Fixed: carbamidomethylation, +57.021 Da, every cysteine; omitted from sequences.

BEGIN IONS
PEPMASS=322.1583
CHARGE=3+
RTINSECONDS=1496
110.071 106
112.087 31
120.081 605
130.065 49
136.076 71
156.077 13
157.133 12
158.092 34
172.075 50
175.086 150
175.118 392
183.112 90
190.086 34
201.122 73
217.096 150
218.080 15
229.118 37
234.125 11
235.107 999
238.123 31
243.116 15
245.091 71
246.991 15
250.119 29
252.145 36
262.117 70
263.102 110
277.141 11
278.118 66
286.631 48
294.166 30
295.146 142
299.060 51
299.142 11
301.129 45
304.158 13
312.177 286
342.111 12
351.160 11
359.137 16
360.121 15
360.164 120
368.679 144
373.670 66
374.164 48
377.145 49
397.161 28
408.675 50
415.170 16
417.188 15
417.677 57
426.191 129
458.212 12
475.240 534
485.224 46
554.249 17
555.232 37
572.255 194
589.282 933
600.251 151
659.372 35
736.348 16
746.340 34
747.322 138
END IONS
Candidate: LDFNYHR
Certainty: 99%
Other possibilities: none in contention
PTMs: none; Calculated mass: 963.4563 Da; Precursor error: -3.3 ppm; Taxon: Homo sapiens
Fragment assignments:
175.118 y(1)
312.177 y(2)
475.240 y(3)
238.123 y(3)++
589.282 y(4)
295.146 y(4)++
736.348 y(5)
368.679 y(5)++
426.191 y(6)++
229.118 b(2)
158.092 y(1)-NH3
294.166 y(2)-H2O
458.212 y(3)-NH3
572.255 y(4)-NH3
286.631 y(4)-NH3++
360.164 y(5)-NH3++
417.188 y(6)-H2O++
417.677 y(6)-NH3++
201.122 a(2)
234.125 int. FN-CO
235.107 int. DF-CO
262.117 int. FN
263.102 int. DF
301.129 int. YH
377.145 int. DFN
415.170 int. NYH
110.071 imm(H)
112.087 imm(R-NH3)
120.081 imm(F)
136.076 imm(Y)

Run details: Sample source (organism): Homo sapiens. MS/MS fragmentation: HCD.